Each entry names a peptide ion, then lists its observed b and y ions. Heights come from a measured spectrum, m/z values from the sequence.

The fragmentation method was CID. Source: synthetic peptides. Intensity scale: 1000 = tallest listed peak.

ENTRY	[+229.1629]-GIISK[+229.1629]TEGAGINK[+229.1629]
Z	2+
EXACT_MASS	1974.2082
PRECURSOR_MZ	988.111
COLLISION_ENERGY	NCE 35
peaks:
287.192|40 [b1]
376.276|160 [y1]
400.276|190 [b2]
490.319|250 [y2]
513.360|190 [b3]
529.852|10 [b6 2+]
594.374|50 [b7 2+]
600.392|80 [b4]
603.403|70 [y3]
622.884|20 [b8 2+]
658.403|40 [b9 2+]
660.424|330 [y4]
686.914|140 [b10 2+]
688.419|80 [y9 2+]
731.461|280 [y5]
743.456|90 [b11 2+]
788.483|1000 [y6]
800.477|150 [b12 2+]
845.019|160 [y12 2+]
917.525|200 [y7]
957.650|300 [b5]
1018.573|390 [y8]
1058.697|180 [b6]
1187.740|710 [b7]
1244.761|140 [b8]
1315.799|290 [b9]
1372.820|150 [b10]
1375.831|100 [y9]
1462.863|370 [y10]
1485.904|330 [b11]
1575.947|190 [y11]
1599.947|300 [b12]
1689.031|20 [y12]
//

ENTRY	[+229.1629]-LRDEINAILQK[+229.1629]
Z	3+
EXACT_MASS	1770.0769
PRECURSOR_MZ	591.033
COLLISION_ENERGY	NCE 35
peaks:
250.181|20 [b2 2+]
252.671|20 [y2 2+]
307.695|240 [b3 2+]
309.213|60 [y3 2+]
343.254|10 [b1]
372.216|130 [b4 2+]
376.276|440 [y1]
428.758|40 [b5 2+]
485.780|470 [b6 2+]
499.355|10 [b2]
504.334|820 [y2]
521.298|900 [b7 2+]
577.840|1000 [b8 2+]
579.358|60 [y8 2+]
614.382|40 [b3]
617.418|980 [y3]
634.382|860 [b9 2+]
698.411|320 [b10 2+]
730.502|180 [y4]
743.425|10 [b4]
801.540|60 [y5]
856.509|20 [b5]
915.582|30 [y6]
970.552|50 [b6]
1028.667|30 [y7]
1041.589|180 [b7]
1154.673|110 [b8]
1157.709|60 [y8]
1267.757|30 [b9]
//

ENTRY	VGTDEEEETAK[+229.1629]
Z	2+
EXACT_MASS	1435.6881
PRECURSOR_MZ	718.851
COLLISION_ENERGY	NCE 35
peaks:
258.145|10 [b3]
373.172|100 [b4]
376.276|1000 [y1]
447.313|860 [y2]
468.248|20 [y6 2+]
502.214|50 [b5]
532.769|50 [y7 2+]
548.361|980 [y3]
590.283|40 [y8 2+]
631.257|200 [b6]
640.806|190 [y9 2+]
669.317|160 [y10 2+]
677.403|720 [y4]
760.300|90 [b7]
806.446|580 [y5]
889.342|230 [b8]
935.488|380 [y6]
990.390|90 [b9]
1061.427|180 [b10]
1064.531|160 [y7]
1179.558|40 [y8]
//

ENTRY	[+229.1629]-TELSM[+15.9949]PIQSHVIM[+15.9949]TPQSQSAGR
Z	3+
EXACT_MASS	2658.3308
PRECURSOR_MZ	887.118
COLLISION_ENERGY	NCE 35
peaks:
685.353|700 [b10 2+]
714.357|200 [y13 2+]
734.887|700 [b11 2+]
757.873|200 [y14 2+]
791.429|300 [b12 2+]
807.412|400 [b5]
830.411|1000 [y8]
864.947|800 [b13 2+]
878.444|200 [y16 2+]
915.471|200 [b14 2+]
926.970|100 [y17 2+]
931.459|500 [y9]
1017.549|200 [b7]
1078.495|400 [y10]
1100.546|100 [y20 2+]
1135.572|100 [b18 2+]
1145.607|300 [b8]
1191.579|1000 [y11]
1214.606|200 [b20 2+]
1232.639|200 [b9]
1290.647|300 [y12]
1514.738|100 [y14]
//

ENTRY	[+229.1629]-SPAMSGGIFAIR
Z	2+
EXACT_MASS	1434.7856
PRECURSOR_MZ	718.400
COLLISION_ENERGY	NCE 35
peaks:
288.203|20 [y2]
317.202|300 [b1]
359.240|20 [y3]
485.292|90 [b3]
506.309|40 [y4]
560.303|40 [y11 2+]
616.333|110 [b4]
619.393|10 [y5]
676.414|30 [y6]
703.365|140 [b5]
733.436|90 [y7]
760.386|30 [b6]
817.408|220 [b7]
820.468|180 [y8]
930.492|200 [b8]
951.508|130 [y9]
1022.545|60 [y10]
1077.560|110 [b9]
1119.598|1000 [y11]
1148.597|150 [b10]
1261.681|110 [b11]
//

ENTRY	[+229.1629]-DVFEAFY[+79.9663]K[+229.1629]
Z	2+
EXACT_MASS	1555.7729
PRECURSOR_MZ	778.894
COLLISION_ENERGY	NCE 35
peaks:
345.197|430 [b1]
376.276|580 [y1]
444.266|380 [b2]
557.265|40 [y6 2+]
591.334|370 [b3]
606.799|60 [y7 2+]
619.305|280 [y2]
720.377|1000 [b4]
766.374|540 [y3]
791.414|280 [b5]
837.411|740 [y4]
938.482|230 [b6]
966.453|100 [y5]
1113.522|480 [y6]
1181.512|240 [b7]
1212.590|280 [y7]
//

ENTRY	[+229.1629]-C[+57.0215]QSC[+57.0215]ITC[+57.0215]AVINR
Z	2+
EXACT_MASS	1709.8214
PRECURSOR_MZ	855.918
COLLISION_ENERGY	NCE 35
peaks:
289.162|40 [y2]
366.695|10 [y6 2+]
390.201|350 [b1]
402.246|150 [y3]
473.761|20 [y8 2+]
501.314|110 [y4]
518.259|290 [b2]
553.776|220 [y9 2+]
572.352|100 [y5]
597.292|80 [y10 2+]
605.291|300 [b3]
661.321|20 [y11 2+]
732.382|270 [y6]
765.322|560 [b4]
833.430|1000 [y7]
878.406|490 [b5]
946.514|220 [y8]
979.454|340 [b6]
1106.545|330 [y9]
1139.484|180 [b7]
1193.577|620 [y10]
1210.522|430 [b8]
1309.590|630 [b9]
1321.635|380 [y11]
1422.674|210 [b10]
1536.717|220 [b11]
//

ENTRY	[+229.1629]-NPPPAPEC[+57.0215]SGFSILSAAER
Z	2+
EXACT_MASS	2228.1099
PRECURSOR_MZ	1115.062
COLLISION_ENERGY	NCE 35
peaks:
344.213|60 [b1]
441.266|20 [b2]
533.268|10 [y5]
646.352|20 [y6]
706.409|30 [b5]
762.362|50 [y14 2+]
846.468|80 [y8]
894.933|240 [y17 2+]
932.504|10 [b7]
943.459|1000 [y18 2+]
1050.558|20 [y10]
1092.535|10 [b8]
1137.590|20 [y11]
1297.620|30 [y12]
1523.716|90 [y14]
1594.753|10 [y15]
1691.806|50 [y16]
1788.859|40 [y17]
1885.911|150 [y18]
//

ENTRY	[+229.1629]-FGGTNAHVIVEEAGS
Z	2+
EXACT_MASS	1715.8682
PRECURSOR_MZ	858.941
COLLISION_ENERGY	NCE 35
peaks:
434.260|15 [b2]
457.738|358 [b7 2+]
492.194|30 [y5]
507.272|567 [b8 2+]
563.814|522 [b9 2+]
591.262|75 [y6]
592.329|45 [b4]
613.804|687 [y12 2+]
677.869|492 [b11 2+]
704.346|75 [y7]
706.372|119 [b5]
742.391|866 [b12 2+]
777.409|1000 [b6]
803.415|30 [y8]
806.420|403 [b14 2+]
914.468|328 [b7]
940.473|45 [y9]
1013.537|597 [b8]
1126.621|418 [b9]
1225.689|224 [b10]
1226.601|209 [y12]
1354.732|30 [b11]
//

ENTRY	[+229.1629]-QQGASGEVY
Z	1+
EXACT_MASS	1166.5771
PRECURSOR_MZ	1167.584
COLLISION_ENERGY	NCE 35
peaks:
358.229|50 [b1]
486.287|120 [b2]
543.309|100 [b3]
614.346|190 [b4]
701.378|140 [b5]
758.399|100 [b6]
810.363|30 [y8]
887.442|980 [b7]
986.510|1000 [b8]
//

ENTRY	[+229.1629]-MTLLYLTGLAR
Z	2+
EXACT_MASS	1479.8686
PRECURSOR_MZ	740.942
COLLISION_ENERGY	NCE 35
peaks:
246.156|20 [y2]
259.158|30 [y5 2+]
315.700|10 [y6 2+]
359.240|40 [y3]
361.211|350 [b1]
397.232|50 [y7 2+]
416.262|140 [y4]
453.774|30 [y8 2+]
462.258|390 [b2]
510.316|20 [y9 2+]
517.309|220 [y5]
560.840|60 [y10 2+]
575.342|550 [b3]
630.393|380 [y6]
688.427|1000 [b4]
793.457|890 [y7]
851.490|910 [b5]
906.541|750 [y8]
964.574|410 [b6]
1019.625|490 [y9]
1065.622|160 [b7]
1120.672|830 [y10]
1122.643|240 [b8]
1235.727|140 [b9]
1306.764|230 [b10]
//

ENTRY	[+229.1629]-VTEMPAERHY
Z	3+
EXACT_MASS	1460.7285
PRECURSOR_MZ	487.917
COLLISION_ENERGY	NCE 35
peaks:
182.081|160 [y1]
238.124|30 [y3 2+]
302.646|10 [y4 2+]
319.140|30 [y2]
329.239|30 [b1]
338.164|20 [y5 2+]
386.690|1000 [y6 2+]
430.286|60 [b2]
452.211|610 [y7 2+]
475.241|110 [y3]
516.732|10 [y8 2+]
559.329|970 [b3]
567.256|30 [y9 2+]
572.305|160 [b8 2+]
604.284|160 [y4]
640.835|390 [b9 2+]
675.321|220 [y5]
690.369|730 [b4]
772.374|550 [y6]
987.502|20 [b7]
//

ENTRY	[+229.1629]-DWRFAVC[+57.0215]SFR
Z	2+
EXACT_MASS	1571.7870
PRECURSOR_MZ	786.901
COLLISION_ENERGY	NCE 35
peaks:
345.197|50 [b1]
569.250|30 [y4]
614.806|1000 [y9 2+]
626.311|10 [b8 2+]
668.318|10 [y5]
687.378|20 [b3]
699.845|20 [b9 2+]
739.356|20 [y6]
886.424|60 [y7]
1228.604|20 [y9]
1398.683|20 [b9]
//

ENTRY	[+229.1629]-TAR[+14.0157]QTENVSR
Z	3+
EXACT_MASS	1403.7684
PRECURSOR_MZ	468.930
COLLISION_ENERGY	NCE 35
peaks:
175.119|260 [y1]
181.113|10 [y3 2+]
238.135|10 [y4 2+]
262.151|80 [y2]
286.690|190 [b3 2+]
302.656|320 [y5 2+]
331.218|110 [b1]
350.719|110 [b4 2+]
353.180|20 [y6 2+]
361.219|180 [y3]
401.243|170 [b5 2+]
402.255|270 [b2]
417.209|70 [y7 2+]
475.262|230 [y4]
502.268|50 [y8 2+]
522.785|790 [b7 2+]
537.786|80 [y9 2+]
572.372|700 [b3]
604.305|190 [y5]
615.836|1000 [b9 2+]
700.430|20 [b4]
705.353|230 [y6]
801.478|80 [b5]
833.411|80 [y7]
1044.564|20 [b7]
//